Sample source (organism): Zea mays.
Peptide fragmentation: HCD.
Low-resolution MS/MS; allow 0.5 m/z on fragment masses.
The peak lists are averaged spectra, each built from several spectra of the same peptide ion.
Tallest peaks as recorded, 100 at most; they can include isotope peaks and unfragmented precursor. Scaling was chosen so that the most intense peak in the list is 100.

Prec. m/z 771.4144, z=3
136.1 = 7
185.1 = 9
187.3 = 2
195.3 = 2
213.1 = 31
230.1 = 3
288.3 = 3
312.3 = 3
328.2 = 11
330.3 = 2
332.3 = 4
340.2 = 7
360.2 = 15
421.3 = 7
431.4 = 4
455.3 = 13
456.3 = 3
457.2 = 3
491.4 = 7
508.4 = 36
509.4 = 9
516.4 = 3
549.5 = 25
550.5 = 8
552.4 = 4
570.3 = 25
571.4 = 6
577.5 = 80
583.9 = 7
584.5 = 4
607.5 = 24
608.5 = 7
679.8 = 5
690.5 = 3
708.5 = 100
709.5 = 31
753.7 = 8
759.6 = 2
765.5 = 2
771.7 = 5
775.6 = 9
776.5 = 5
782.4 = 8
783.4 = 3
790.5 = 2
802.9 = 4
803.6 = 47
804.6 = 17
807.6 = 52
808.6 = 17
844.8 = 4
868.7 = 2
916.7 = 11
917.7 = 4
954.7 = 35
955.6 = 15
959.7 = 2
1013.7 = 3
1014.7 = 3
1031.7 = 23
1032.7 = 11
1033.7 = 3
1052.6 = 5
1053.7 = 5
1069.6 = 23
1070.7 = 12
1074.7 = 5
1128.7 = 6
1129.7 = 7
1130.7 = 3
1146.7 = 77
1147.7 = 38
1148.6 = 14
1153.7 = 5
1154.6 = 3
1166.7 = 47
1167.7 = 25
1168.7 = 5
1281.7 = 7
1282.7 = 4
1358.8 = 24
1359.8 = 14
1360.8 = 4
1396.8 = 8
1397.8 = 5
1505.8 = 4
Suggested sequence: RPPLIPEIDDPDFVTVYGIR 99%
Molecular formula: C107H166N26O31; Theoretical neutral mass: 2311.2212 Da; Matched intensity: 78%; Backbone bonds with an ion: 12 of 19; Stretches of unproven order: R1-I5, P6-E7, Y17-G18, I19-R20
Assigned peaks: 288.3 y2, 328.2 y3-NH3, 491.4 y4-NH3, 508.4 y4, 509.4 y4 isotope, 516.4 b9²⁺, 549.5 a5, 577.5 b5, 583.9 y10²⁺, 607.5 y5, 608.5 y5 isotope, 708.5 y6, 709.5 y6 isotope, 753.7 b13²⁺, 775.6 a7, 790.5 y7-NH3, 803.6 b7, 804.6 b7 isotope, 807.6 y7, 808.6 y7 isotope, 868.7 y15²⁺, 916.7 b8, 917.7 b8 isotope, 954.7 y8, 955.6 y8 isotope, 1014.7 b9-NH3, 1031.7 b9, 1032.7 b9 isotope, 1052.6 y9-NH3, 1069.6 y9, 1070.7 y9 isotope, 1128.7 b10-H2O, 1129.7 b10-NH3, 1130.7 b10-NH3 isotope, 1146.7 b10, 1147.7 b10 isotope, 1166.7 y10, 1167.7 y10 isotope, 1281.7 y11, 1282.7 y11 isotope, 1358.8 b12, 1359.8 b12 isotope, 1396.8 y12, 1397.8 y12 isotope, 1505.8 b13